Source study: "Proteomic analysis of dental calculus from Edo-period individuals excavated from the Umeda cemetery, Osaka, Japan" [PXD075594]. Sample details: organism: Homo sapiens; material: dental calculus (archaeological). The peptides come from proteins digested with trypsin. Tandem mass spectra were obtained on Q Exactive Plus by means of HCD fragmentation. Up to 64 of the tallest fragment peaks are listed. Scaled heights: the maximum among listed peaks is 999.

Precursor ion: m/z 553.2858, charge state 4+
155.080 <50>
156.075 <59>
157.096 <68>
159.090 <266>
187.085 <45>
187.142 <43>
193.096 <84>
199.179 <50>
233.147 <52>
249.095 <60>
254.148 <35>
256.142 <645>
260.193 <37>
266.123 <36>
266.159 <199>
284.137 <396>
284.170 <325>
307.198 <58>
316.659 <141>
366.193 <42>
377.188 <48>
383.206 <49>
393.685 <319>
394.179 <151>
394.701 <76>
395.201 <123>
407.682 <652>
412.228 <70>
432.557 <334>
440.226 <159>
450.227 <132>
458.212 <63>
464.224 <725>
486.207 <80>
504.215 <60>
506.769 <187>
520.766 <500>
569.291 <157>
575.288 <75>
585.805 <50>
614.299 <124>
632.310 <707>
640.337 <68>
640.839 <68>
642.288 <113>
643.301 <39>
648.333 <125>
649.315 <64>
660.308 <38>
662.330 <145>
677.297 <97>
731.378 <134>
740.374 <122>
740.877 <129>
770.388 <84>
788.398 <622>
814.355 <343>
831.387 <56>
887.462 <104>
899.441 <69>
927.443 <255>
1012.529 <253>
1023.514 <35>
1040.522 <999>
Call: EN[-17.0265]RFFHLIPWVGVGYQHK
Estimated confidence: fair, 70%
Precursor neutral mass: 2209.114 Da
Annotated peaks:
155.080 <50> "none"
156.075 <59> "none"
157.096 <68> "VG internal"
159.090 <266> "imm W"
187.085 <45> "none"
187.142 <43> "none"
193.096 <84> "none"
199.179 <50> "none"
233.147 <52> "none"
249.095 <60> "none"
254.148 <35> "none"
256.142 <645> "PW-CO internal"
260.193 <37> "none"
266.123 <36> "QH internal"
266.159 <199> "y2-H2O"
284.137 <396> "PW internal"
284.170 <325> "y2"
307.198 <58> "none"
316.659 <141> "y5++"
366.193 <42> "y6++"
377.188 <48> "none"
383.206 <49> "PWV internal"
393.685 <319> "none"
394.179 <151> "none"
394.701 <76> "y7++"
395.201 <123> "y3-NH3"
407.682 <652> "b6++"
412.228 <70> "y3"
432.557 <334> "none"
440.226 <159> "PWVG internal"
450.227 <132> "none"
458.212 <63> "none"
464.224 <725> "b7++"
486.207 <80> "GYQH internal"
504.215 <60> "none"
506.769 <187> "none"
520.766 <500> "b8++"
569.291 <157> "b9++"
575.288 <75> "y4"
585.805 <50> "y10++"
614.299 <124> "none"
632.310 <707> "y5"
640.337 <68> "none"
640.839 <68> "none"
642.288 <113> "none"
643.301 <39> "none"
648.333 <125> "none"
649.315 <64> "none"
660.308 <38> "none"
662.330 <145> "b10++"
677.297 <97> "b5"
731.378 <134> "y6"
740.374 <122> "b12++"
740.877 <129> "b12++ isotope"
770.388 <84> "none"
788.398 <622> "y7"
814.355 <343> "b6"
831.387 <56> "none"
887.462 <104> "y8"
899.441 <69> "a7"
927.443 <255> "b7"
1012.529 <253> "a8"
1023.514 <35> "none"
1040.522 <999> "b8"